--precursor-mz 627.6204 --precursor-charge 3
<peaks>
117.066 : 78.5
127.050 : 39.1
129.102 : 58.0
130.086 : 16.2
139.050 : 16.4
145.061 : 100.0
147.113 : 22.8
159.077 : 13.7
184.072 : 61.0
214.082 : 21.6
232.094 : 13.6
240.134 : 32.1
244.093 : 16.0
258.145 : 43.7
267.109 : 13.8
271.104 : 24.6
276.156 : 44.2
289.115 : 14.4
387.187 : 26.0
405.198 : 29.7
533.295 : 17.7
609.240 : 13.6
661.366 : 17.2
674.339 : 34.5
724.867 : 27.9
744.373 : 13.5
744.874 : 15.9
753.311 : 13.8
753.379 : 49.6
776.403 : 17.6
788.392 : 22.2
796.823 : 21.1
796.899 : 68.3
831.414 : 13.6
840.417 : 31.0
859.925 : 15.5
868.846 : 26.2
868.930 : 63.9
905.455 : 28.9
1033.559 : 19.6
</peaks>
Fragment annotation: y1 +K at 147.113; y2 +E at 276.156; y3 +E at 405.198; y4 +K at 533.295; b2 +GS at 145.061; b4 +GS at 289.115; y1-H2O at 129.102; y1-NH3 at 130.086; y2-H2O at 258.145; y3-H2O at 387.187; b2-H2O at 127.050; b3-H2O at 184.072; b4-H2O at 271.104; a2 at 117.066; GT internal at 159.077; SGS-H2O internal at 214.082; SGS internal at 232.094; DQ internal at 244.093
First choice: GSGSSGTGEQKEDQKEEK (0.90)
Molecular formula: C73H121N23O35; Calculated monoisotopic mass: 1879.8395 Da; Mass error: -0.1 ppm; Explained intensity: 53%; Backbone bonds with an ion: 6 of 17; Protein's organism: Homo sapiens; Observed mass: 1879.839 Da; Order not fixed by the main ion series: G1-S2, G3-S4, S5-Q14

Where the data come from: Sampled organism(s): Homo sapiens. The sample: clinical group: histologically normal; time: adult; material: adrenal gland; extract: SDS-PAGE gel protein fractionation; method: gel fractionation, LTQ Orbitrap Elite; fraction: 11. MS/MS fragmentation: HCD.